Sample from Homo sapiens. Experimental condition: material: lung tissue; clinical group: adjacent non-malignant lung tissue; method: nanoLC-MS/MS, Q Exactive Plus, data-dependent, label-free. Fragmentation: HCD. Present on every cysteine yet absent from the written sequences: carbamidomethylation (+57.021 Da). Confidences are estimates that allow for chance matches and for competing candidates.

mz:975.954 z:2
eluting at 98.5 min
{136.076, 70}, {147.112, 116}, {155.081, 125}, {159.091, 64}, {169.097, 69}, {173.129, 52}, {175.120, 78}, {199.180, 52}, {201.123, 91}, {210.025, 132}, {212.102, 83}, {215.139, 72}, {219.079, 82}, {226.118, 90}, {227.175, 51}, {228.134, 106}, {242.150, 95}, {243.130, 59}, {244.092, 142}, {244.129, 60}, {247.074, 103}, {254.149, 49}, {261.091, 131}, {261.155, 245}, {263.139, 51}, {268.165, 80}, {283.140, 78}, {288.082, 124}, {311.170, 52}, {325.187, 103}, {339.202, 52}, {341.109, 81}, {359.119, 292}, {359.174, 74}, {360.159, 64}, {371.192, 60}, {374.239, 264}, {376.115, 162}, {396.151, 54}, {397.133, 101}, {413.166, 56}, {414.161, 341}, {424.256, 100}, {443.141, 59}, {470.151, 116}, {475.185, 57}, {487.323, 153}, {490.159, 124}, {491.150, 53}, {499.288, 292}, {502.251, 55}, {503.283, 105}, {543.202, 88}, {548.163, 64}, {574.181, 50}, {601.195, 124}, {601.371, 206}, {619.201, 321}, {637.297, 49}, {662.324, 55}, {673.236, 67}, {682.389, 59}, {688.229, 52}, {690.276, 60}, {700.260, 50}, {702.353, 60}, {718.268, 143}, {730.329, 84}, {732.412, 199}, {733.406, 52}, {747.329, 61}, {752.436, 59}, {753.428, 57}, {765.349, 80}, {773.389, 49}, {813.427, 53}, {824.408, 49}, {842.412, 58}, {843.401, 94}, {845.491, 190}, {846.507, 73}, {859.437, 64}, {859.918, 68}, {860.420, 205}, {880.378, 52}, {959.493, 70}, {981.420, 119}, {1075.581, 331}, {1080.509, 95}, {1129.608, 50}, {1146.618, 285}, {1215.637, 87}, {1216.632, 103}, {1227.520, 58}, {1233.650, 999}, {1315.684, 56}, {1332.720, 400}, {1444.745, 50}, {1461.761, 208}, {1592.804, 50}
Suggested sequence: AGDDMEVSATELMNILNK, fairly confident, 90%
Elemental formula: C80H135N21O31S2
Bonds covered: 14 of 17
From protein: Calpain small subunit 1 (CAPNS1, P04632)
Protein positions: 109-126
Neutral mass: 1949.893 Da
Fragment annotation:
147.112	y1 +K
261.155	y2 +N
374.239	y3 +L
487.323	y4 +I
601.371	y5 +N
732.412	y6 +M
845.491	y7 +L
1075.581	y9 +TE
1146.618	y10 +A
1233.650	y11 +S
1332.720	y12 +V
1461.761	y13 +E
1592.804	y14 +M
244.092	b3 +AGD
359.119	b4 +D
490.159	b5 +M
619.201	b6 +E
718.268	b7 +V
244.129	y2-NH3
1215.637	y11-H2O
1216.632	y11-NH3
1315.684	y12-NH3
1444.745	y13-NH3
341.109	b4-H2O
601.195	b6-H2O
700.260	b7-H2O
690.276	a7
199.180	int(IL-CO)
219.079	int(DM-CO)
227.175	int(IL)
228.134	int(NI)
247.074	int(DM)
261.091	int(ME)
288.082	int(GDD)
359.174	int(LMN)
360.159	int(MEV)
376.115	int(DME)
475.185	int(DMEV)